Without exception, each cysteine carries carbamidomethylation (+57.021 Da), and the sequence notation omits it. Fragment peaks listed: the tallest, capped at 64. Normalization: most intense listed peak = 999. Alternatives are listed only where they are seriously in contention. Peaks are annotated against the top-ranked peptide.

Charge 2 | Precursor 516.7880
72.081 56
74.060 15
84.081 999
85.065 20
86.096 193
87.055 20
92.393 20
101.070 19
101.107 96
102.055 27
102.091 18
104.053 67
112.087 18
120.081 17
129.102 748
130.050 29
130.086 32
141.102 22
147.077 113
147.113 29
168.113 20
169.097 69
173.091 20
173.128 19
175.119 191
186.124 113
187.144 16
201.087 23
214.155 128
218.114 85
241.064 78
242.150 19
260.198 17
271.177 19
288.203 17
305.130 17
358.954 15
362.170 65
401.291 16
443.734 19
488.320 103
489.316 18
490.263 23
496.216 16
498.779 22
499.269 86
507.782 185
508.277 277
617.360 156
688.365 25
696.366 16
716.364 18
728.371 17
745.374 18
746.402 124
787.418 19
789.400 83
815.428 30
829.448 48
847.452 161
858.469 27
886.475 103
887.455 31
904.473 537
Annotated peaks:
ion	m/z
T immonium	74.060
K-17 immonium	84.081
L/I immonium	86.096
a1	101.107
E immonium	102.055
R-17 immonium	112.087
b2-18	168.113
b2-17	169.097
y1	175.119
b2	186.124
y2-17	271.177
y2	288.203
y3	401.291
y8-18^2	443.734
y4	488.320
parent-18^2	507.782
parent-17^2	508.277
y5	617.360
b7	745.374
y6	746.402
y7-18	829.448
y7	847.452
y8-17	887.455
y8	904.473
Top hit: KGTEESLLR
Match confidence: very strong
Modifications: none
Calculated monoisotopic mass: 1031.5611 Da
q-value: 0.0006

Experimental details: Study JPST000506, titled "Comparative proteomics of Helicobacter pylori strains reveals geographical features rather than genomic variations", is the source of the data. Experimental condition: organism: Helicobacter pylori. The digestion used trypsin.